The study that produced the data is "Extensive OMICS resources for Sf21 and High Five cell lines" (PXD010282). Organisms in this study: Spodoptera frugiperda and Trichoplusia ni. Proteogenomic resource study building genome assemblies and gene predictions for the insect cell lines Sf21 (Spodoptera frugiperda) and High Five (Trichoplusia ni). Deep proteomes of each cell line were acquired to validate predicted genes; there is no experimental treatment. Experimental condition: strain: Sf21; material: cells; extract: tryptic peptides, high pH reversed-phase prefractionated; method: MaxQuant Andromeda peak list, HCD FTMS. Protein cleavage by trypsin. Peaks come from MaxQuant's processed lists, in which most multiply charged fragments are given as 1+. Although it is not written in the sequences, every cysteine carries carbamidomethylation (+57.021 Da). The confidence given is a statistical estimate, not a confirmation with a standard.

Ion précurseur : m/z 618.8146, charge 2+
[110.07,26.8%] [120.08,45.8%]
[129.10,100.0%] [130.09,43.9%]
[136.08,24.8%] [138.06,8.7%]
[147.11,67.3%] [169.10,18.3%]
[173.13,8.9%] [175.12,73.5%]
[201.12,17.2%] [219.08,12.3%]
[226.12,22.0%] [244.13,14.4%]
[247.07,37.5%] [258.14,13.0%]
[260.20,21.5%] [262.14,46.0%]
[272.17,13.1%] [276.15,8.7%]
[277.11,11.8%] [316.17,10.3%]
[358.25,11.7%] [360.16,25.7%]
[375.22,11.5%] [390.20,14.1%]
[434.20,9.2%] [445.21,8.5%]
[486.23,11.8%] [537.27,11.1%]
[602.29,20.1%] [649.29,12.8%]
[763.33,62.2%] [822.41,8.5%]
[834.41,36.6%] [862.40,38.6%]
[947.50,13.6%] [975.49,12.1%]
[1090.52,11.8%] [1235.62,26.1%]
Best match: DRDVYNVIDK (confidence 0.99)
PTMs: none; Chemical formula: C53H85N15O19; Theoretical neutral mass: 1235.6146 Da; Mass error: +0.0 ppm; Matched intensity: 51%; Backbone bonds with an ion: 6 of 9; Observed mass: 1235.615 Da
Interpreted peaks:
129.10  y1-H2O
130.09  y1-NH3
136.08  imm Y
147.11  y1
244.13  y2-H2O
262.14  y2
375.22  y3
486.23  b4
649.29  b5
763.33  b6
834.41  a7
862.40  b7
947.50  a8
975.49  b8
1090.52  b9